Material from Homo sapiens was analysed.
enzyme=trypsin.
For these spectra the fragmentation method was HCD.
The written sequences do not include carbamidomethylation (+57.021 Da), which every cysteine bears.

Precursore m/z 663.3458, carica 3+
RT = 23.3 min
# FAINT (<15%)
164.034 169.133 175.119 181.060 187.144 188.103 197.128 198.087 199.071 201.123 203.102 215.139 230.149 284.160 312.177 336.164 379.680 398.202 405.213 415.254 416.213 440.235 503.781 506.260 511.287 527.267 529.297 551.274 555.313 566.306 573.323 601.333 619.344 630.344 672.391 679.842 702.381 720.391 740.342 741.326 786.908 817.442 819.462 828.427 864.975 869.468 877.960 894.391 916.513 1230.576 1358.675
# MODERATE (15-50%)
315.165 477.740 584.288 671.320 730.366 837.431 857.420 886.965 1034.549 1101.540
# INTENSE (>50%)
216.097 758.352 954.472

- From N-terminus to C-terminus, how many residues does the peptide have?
  Peptide length = 18 residues.

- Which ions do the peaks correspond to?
  175.119 [y1 +R] | 312.177 [y2 +H] | 440.235 [y3 +Q] | 527.267 [y4 +S] | 584.288 [y5 +G] | 671.320 [y6 +S] | 336.164 [y6 2+] | 758.352 [y7 +S] | 379.680 [y7 2+] | 857.420 [y8 +V] | 954.472 [y9 +P] | 477.740 [y9 2+] | 1101.540 [y10 +F] | 551.274 [y10 2+] | 1230.576 [y11 +E] | 1358.675 [y12 +K] | 679.842 [y12 2+] | 730.366 [y13 2+ +T] | 786.908 [y14 2+ +L] | 837.431 [y15 2+ +T] | 886.965 [y16 2+ +V] | 216.097 [b2 +SQ] | 315.165 [b3 +V] | 416.213 [b4 +T] | 529.297 [b5 +L] | 630.344 [b6 +T] | 1034.549 [b9 +KEF] | 566.306 [b10 2+ +P] | 740.342 [y7-H2O] | 741.326 [y7-NH3] | 828.427 [y15-H2O 2+] | 877.960 [y16-H2O 2+] | 198.087 [b2-H2O] | 199.071 [b2-NH3] | 398.202 [b4-H2O] | 511.287 [b5-H2O] | 869.468 [b8-H2O] | 188.103 [a2] | 169.133 [int PV-CO] | 187.144 [int TL-CO] | 197.128 [int PV] | 201.123 [int VT] | 215.139 [int TL] | 230.149 [int TK] | 284.160 [int PVS] | 405.213 [int KEF] | 415.254 [int VTLT] | 506.260 [int TKEF]

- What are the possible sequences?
  SQVTLTKEFPVSSGSQHR (prob. 0.99)

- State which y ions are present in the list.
  y1, y2, y3, y4, y5, y6, y7, y8, y9, y10, y11, y12, y13, y14, y15 and y16.

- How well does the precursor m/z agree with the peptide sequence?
  From the calculated m/z, 663.3447, an error of +1.6 ppm follows.

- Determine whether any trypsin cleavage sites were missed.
  The number of missed sites is 1: after K7.

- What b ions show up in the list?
  b2, b3, b4, b5, b6, b9 and b10.